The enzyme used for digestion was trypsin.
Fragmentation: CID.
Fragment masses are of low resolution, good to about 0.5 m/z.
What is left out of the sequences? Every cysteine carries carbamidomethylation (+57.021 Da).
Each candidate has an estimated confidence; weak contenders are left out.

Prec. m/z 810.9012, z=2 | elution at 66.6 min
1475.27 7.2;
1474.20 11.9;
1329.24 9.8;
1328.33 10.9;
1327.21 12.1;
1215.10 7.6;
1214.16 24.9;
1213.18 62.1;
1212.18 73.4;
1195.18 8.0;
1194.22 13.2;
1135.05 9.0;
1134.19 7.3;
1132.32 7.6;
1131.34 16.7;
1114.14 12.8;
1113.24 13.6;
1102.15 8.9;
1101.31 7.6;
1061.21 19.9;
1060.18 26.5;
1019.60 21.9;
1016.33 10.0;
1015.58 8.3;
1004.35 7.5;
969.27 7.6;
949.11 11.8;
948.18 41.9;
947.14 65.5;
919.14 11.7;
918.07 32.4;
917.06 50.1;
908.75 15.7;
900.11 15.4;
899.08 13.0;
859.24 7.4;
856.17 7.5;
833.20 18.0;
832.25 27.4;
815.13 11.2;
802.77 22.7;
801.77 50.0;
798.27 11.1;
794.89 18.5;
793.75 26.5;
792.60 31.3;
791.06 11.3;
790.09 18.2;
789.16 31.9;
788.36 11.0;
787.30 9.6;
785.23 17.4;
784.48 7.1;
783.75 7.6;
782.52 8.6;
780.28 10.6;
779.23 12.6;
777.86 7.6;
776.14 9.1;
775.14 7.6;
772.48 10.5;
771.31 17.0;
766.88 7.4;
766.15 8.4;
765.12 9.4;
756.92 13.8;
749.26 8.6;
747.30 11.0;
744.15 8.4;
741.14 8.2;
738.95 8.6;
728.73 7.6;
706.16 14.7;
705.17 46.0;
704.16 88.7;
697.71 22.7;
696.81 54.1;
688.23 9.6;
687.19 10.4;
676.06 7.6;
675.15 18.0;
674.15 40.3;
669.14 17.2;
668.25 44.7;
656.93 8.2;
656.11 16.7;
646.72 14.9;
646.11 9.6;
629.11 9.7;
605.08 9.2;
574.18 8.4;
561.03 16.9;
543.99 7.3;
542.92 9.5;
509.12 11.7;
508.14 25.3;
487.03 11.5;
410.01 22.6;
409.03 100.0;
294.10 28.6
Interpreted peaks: 294.10: y2, 409.03: y3, 508.14: y4, 704.16: y6, 832.25: y7, 947.14: y8, 1060.18: y9, 1131.34: y10, 696.81: y12++, 561.03: b5, 674.15: b6, 789.16: b7, 917.06: b8, 1113.24: b10, 1212.18: b11, 687.19: y6-NH3, 542.92: b5-H2O, 656.11: b6-H2O, 900.11: b8-NH3, 646.11: a6 or y11++, 801.77: parent-H2O++, 410.01: y3 M+1, 509.12: y4 M+1, 656.93: b6-H2O M+1, 675.15: b6 M+1, 705.17: y6 M+1, 790.09: b7 M+1, 833.20: y7 M+1, 918.07: b8 M+1, 948.18: y8 M+1, 1061.21: y9 M+1, 1132.32: y10 M+1, 1213.18: b11 M+1
Top candidate: DLTCALDQPVVDFK (confidence 99%)
Modifications: only the fixed ones
Calculated mass: 1619.7865 Da
Matched intensity: 57%
Bond coverage: 9 of 13
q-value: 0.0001
Neutral mass: 1619.788 Da
Residues the ladder does not order: D1-L2, T3-C4, P9-V10, F13-K14